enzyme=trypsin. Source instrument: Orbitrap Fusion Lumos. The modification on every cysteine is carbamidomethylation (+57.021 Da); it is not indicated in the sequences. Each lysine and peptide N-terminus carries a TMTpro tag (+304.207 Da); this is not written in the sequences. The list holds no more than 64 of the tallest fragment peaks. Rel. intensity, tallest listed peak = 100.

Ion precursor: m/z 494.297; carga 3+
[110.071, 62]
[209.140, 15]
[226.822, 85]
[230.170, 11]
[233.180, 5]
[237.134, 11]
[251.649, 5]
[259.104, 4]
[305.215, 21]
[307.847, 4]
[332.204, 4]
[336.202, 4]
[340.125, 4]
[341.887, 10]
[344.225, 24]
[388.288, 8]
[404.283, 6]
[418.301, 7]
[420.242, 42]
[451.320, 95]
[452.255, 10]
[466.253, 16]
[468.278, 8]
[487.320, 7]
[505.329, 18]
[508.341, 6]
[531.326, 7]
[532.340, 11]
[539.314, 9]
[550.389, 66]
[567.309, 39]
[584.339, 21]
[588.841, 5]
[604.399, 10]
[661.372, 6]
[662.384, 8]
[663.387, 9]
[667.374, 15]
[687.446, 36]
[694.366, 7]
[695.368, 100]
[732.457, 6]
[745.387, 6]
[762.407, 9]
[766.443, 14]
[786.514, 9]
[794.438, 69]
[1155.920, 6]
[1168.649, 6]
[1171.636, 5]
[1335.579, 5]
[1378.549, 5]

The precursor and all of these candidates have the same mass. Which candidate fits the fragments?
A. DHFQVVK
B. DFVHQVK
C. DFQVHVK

C, i.e. DFQVHVK.

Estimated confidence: near certain
Fragment ions: b3 = 695.368 | y1 = 451.320 | b4 = 794.438 | y2 = 550.389 | imm. H = 110.071 | b1 = 420.242 | b2 = 567.309 | y3 = 687.446 | y3++ = 344.225 | whole tag = 305.215 | b5++ = 466.253 | a3 = 667.374 | internal VH-CO = 209.140 | a4 = 766.443 | internal VH = 237.134 | a2 = 539.314 | y4 = 786.514 | y6++ = 531.326 | internal VHV = 336.202